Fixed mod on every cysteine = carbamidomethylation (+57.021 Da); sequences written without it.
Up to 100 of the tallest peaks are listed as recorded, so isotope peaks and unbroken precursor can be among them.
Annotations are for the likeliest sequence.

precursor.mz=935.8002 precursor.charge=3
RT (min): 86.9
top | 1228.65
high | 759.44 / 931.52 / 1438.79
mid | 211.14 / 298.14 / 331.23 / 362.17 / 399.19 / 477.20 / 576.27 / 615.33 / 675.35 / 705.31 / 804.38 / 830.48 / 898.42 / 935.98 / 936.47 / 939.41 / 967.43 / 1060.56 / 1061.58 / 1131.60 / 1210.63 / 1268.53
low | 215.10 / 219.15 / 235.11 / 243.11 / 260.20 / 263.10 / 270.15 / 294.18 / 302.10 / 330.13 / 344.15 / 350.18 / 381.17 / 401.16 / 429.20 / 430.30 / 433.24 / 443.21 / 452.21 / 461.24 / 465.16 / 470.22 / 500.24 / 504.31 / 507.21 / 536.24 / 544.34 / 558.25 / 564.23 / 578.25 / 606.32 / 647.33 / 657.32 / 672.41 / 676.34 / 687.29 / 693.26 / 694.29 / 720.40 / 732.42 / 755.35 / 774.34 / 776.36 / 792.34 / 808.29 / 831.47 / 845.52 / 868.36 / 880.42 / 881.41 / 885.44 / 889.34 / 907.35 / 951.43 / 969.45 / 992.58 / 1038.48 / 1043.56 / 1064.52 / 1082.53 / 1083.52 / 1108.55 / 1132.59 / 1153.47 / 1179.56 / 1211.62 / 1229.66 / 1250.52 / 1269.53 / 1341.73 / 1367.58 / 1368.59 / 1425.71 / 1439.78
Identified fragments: 211.14 [internal PL], 215.10 [b2], 235.11 [internal YA], 243.11 [internal QN], 260.20 [y2], 263.10 [internal DF], 298.14 [internal PAE], 302.10 [internal ADD], 331.23 [y3], 344.15 [internal DVE], 362.17 [b3], 399.19 [internal PAET], 401.16 [internal ADDV], 430.30 [y4], 433.24 [a4], 443.21 [internal VDVE], 461.24 [b4], 465.16 [internal YADD], 470.22 [internal PAETA], 477.20 [internal DFVD], 507.21 [internal DVEY], 544.34 [y5], 558.25 [b5-H2O], 576.27 [b5], 606.32 [y12-NH3^2+], 657.32 [b6-H2O], 672.41 [y6], 675.35 [b6], 759.44 [y7], 804.38 [b7], 830.48 [y8], 931.52 [y9], 967.43 [b8], 1038.48 [b9], 1043.56 [y10-NH3], 1060.56 [y10], 1131.60 [y11], 1210.63 [y12-H2O], 1228.65 [y12], 1229.66 [y12 isotope], 1250.52 [b11-H2O], 1268.53 [b11], 1269.53 [b11 isotope], 1341.73 [y13], 1367.58 [b12], 1368.59 [b12 isotope], 1438.79 [y14], 1439.78 [y14 isotope]
Shortlist: {"VDFVDVEYADDVPLPAETASQNVALK": "almost certain, 99%"}
Chemical formula: C125H193N29O44 | Monoisotopic mass: 2804.3756 Da | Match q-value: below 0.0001 | Organism: Sordaria macrospora | Observed mass: 2804.379 Da | Residues the ladder does not order: V1-D2, L25-K26

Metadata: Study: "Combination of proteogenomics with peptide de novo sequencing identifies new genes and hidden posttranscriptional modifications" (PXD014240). The biological material was derived from Sordaria macrospora. Experimental condition: strain: R19027 (wild type); genotype: wild type; genome: PRJNA391581; material: mycelium; time: 7 days; medium: BMM liquid medium; method: trypsin digestion, pH 8. Enzyme used for proteolysis: trypsin.